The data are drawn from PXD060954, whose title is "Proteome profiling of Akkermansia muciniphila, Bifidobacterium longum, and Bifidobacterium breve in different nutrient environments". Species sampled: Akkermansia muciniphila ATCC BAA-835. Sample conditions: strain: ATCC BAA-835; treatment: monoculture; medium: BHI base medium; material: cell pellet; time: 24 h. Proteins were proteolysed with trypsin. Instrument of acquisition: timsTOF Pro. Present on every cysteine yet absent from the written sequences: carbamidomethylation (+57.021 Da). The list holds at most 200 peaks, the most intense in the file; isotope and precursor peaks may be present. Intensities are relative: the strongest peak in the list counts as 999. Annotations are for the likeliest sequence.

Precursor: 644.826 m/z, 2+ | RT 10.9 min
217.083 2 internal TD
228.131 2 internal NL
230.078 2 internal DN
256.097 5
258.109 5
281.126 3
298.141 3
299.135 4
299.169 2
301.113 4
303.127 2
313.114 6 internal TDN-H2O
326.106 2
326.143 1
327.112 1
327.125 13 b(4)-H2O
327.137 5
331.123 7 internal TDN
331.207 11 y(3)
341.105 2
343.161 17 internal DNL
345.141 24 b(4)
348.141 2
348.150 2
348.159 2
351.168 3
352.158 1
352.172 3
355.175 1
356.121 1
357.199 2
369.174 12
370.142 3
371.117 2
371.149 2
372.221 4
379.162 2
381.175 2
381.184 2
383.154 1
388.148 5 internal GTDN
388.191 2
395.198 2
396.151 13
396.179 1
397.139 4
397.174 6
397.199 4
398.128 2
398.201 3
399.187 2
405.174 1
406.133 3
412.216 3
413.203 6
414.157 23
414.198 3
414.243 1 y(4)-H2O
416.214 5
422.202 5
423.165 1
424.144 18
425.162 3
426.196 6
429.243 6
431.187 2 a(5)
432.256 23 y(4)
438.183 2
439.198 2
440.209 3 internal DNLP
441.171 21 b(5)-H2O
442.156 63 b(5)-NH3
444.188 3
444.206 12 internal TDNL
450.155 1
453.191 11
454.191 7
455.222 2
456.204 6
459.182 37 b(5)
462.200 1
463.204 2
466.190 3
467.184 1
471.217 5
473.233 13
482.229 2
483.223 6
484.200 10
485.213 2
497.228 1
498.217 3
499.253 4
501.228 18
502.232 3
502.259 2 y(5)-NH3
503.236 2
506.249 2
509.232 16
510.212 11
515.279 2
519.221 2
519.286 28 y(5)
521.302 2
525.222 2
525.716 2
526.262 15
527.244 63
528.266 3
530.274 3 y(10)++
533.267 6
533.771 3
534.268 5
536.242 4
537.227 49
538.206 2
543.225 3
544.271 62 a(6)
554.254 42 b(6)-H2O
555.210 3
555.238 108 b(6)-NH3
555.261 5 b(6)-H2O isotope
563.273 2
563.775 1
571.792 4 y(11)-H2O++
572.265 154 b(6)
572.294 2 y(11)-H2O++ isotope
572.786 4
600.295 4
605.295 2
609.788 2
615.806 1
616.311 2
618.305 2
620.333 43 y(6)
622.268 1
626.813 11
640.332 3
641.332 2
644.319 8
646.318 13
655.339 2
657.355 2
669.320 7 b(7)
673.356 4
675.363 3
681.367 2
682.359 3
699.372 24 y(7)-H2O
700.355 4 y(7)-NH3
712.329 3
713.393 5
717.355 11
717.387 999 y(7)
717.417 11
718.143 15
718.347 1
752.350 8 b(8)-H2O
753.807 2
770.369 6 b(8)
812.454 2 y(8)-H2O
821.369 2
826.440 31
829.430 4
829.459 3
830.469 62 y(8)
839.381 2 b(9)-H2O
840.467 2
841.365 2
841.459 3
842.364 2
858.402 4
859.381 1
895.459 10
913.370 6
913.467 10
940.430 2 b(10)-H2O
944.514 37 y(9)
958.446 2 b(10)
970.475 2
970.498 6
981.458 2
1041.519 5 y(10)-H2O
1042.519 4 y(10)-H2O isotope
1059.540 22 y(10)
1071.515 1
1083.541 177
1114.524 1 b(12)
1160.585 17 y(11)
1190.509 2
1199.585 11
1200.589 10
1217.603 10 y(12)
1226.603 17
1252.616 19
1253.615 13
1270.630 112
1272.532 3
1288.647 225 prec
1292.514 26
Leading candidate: AGTDNLPTSTGVR (near certain)
Bond coverage: 11 of 12
Protein: Cytochrome-c peroxidase (Amuc_1091, B2UR32)
Organism: Akkermansia muciniphila